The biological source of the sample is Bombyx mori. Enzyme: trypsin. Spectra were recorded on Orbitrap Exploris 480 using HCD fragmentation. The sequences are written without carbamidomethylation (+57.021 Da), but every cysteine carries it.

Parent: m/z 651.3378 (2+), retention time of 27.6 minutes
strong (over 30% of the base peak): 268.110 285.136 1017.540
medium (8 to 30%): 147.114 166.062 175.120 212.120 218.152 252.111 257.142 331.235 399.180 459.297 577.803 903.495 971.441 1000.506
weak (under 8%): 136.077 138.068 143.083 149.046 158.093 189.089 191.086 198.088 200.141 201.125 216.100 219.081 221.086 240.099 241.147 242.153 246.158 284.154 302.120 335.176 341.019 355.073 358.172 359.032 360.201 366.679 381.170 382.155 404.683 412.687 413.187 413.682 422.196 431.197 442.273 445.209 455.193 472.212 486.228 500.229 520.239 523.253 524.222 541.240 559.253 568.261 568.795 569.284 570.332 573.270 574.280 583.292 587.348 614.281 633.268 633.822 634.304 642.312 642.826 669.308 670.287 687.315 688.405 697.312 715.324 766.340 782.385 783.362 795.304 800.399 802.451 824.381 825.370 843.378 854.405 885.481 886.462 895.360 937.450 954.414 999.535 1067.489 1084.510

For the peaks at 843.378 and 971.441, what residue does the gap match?
The spacing comes out at 128.063. That corresponds to glutamine (Q), residue mass 128.059.

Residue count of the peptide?
11 amino acid residues.

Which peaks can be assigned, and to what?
{"147.114": "y(1)", "218.152": "y(2)", "331.235": "y(3)", "459.297": "y(4)", "587.348": "y(5)", "688.405": "y(6)", "802.451": "y(7)", "903.495": "y(8)", "1017.540": "y(9)", "577.803": "y(10)++", "285.136": "b(2)", "399.180": "b(3)", "500.229": "b(4)", "715.324": "b(6)", "843.378": "b(7)", "422.196": "b(7)++", "971.441": "b(8)", "486.228": "b(8)++", "200.141": "y(2)-H2O", "201.125": "y(2)-NH3", "442.273": "y(4)-NH3", "570.332": "y(5)-NH3", "885.481": "y(8)-H2O", "886.462": "y(8)-NH3", "999.535": "y(9)-H2O", "1000.506": "y(9)-NH3", "568.795": "y(10)-H2O++", "381.170": "b(3)-H2O", "382.155": "b(3)-NH3", "697.312": "b(6)-H2O", "825.370": "b(7)-H2O", "413.187": "b(7)-H2O++", "413.682": "b(7)-NH3++", "954.414": "b(8)-NH3", "1067.489": "b(9)-NH3", "569.284": "b(10)-H2O++", "257.142": "a(2)", "642.826": "precursor-NH3++", "198.088": "internal-NT-H2O", "216.100": "internal-NT", "242.153": "internal-QL", "252.111": "internal-HN", "358.172": "internal-TQQ", "445.209": "internal-TNTQ"}

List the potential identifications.
#1 FHNTNTQQLAK | firm